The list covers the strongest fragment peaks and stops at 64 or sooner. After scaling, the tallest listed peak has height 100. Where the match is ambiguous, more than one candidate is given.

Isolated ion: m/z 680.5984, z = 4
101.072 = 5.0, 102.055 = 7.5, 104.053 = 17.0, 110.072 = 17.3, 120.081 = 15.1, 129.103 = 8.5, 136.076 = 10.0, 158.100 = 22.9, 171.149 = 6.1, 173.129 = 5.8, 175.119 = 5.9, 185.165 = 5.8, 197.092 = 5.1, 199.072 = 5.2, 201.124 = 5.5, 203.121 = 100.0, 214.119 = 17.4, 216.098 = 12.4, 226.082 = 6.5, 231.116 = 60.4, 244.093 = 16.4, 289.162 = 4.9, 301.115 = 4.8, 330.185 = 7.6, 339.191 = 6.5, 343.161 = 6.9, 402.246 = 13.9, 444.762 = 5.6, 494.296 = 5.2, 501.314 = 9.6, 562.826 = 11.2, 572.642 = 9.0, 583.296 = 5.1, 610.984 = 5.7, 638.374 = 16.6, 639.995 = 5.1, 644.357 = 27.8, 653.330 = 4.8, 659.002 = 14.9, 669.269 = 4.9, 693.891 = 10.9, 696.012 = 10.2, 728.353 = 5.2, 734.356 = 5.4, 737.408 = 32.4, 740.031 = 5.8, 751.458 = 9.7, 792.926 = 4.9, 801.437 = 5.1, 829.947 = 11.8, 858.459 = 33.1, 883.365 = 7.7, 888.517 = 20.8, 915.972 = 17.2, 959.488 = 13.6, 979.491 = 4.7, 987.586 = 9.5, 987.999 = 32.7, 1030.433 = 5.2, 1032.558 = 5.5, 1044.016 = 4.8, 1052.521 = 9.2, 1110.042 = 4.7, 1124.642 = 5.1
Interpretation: RM[Oxidation]VVNEGSDGGQSVYHVHLHVLGGR, 99%
PTMs: oxidation on M2; Chemical formula: C115H183N39O36S; Calculated monoisotopic mass: 2718.3409 Da; Mass error: +8.7 ppm; Share of listed intensity explained: 61%; Cleavages seen: 20 of 24; Protein match: Adenosine 5'-monophosphoramidase HINT1 (HINT1, P49773); Protein positions: 95-119; Taxon: Homo sapiens; Residues the ladder does not order: R1-V4
Peak identities:
175.119 y1
289.162 y3
402.246 y4
501.314 y5
638.374 y6
751.458 y7
888.517 y8
444.762 y8(2+)
987.586 y9
494.296 y9(2+)
1124.642 y10
562.826 y10(2+)
644.357 y11(2+)
693.891 y12(2+)
737.408 y13(2+)
801.437 y14(2+)
829.947 y15(2+)
858.459 y16(2+)
572.642 y16(3+)
915.972 y17(2+)
610.984 y17(3+)
959.488 y18(2+)
639.995 y18(3+)
987.999 y19(2+)
659.002 y19(3+)
1052.521 y20(2+)
740.031 y21(3+)
792.926 y14-NH3(2+)
979.491 y19-NH3(2+)
1044.016 y20-NH3(2+)
214.119 VN internal
216.098 QS internal
226.082 NE-H2O internal
244.093 NE internal
301.115 NEG internal
343.161 VNE internal
101.072 imm(Q)
102.055 imm(E)
104.053 imm(M)
110.072 imm(H)
136.076 imm(Y)

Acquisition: The sample was prepared from Homo sapiens. Conditions of this sample: strain: HEK293; material: cells; method: SILAC labelling; fraction: 01. Fragmentation mode: HCD.